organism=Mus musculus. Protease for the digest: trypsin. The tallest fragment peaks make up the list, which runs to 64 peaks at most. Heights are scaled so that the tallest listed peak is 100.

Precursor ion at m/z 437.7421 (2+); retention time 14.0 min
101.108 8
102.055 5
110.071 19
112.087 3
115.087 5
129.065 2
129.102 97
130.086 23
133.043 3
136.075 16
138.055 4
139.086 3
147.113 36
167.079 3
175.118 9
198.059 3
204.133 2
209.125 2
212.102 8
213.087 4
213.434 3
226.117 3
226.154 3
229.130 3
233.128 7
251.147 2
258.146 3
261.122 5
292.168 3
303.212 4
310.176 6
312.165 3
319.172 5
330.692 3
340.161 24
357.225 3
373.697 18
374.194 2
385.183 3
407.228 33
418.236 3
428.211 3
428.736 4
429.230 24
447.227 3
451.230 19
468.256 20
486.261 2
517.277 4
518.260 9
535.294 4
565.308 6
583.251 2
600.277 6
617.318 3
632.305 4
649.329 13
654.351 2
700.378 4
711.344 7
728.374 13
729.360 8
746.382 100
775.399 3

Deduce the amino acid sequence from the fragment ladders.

For the precursor at m/z 437.7421 in charge state 2+, the neutral mass is 873.470 Da.

Reading the y ions from the C-terminus, with water plus a proton (19.018) as the start:
y1 147.113: +128.095 = K
y2 310.176: +163.063 = Y
y3 407.228: +97.052 = P
y5 649.329: +242.101 = perhaps N + Q (order unknown)
y6 746.382: +97.053 = P
What is left from the last y ion to MH+: 128.09 = K

b series, read from the N-terminus, beginning at a proton (1.007):
b2 226.154: +225.147 = perhaps K + P (order unknown)
b4 468.256: +242.102 = perhaps N + Q (order unknown)
b5 565.308: +97.052 = P
b6 728.374: +163.066 = Y
Subtracting water and the last b ion from MH+: 128.09 = K

Putting the steps together: KP(242.102 Da)PYK. This is not a full sequence.

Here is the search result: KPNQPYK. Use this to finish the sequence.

242.102 = NQ (calculated 242.102)
Its calculated mass is 873.471 Da, and the precursor gives 873.470.

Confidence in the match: high
Matched peaks: 746.382 = y6, 129.102 = y1-18, 147.113 = y1, 407.228 = y3, 429.230 = parent-17^2, 340.161 = internal PNQ, 130.086 = y1-17, 468.256 = b4, 451.230 = b4-17, 373.697 = y6^2, 136.075 = Y immonium, 728.374 = b6, 649.329 = y5, 518.260 = y4-17, 729.360 = y6-17, 101.108 = a1, 212.102 = internal PN, 711.344 = b6-17, 233.128 = internal PY-28, 600.277 = internal PNQPY, 565.308 = b5, 310.176 = y2, 261.122 = internal PY, 632.305 = y5-17, 428.736 = parent-18^2, 700.378 = a6, 517.277 = y4-18, 226.154 = b2, 292.168 = y2-18, 226.117 = b4-17^2, 209.125 = b2-17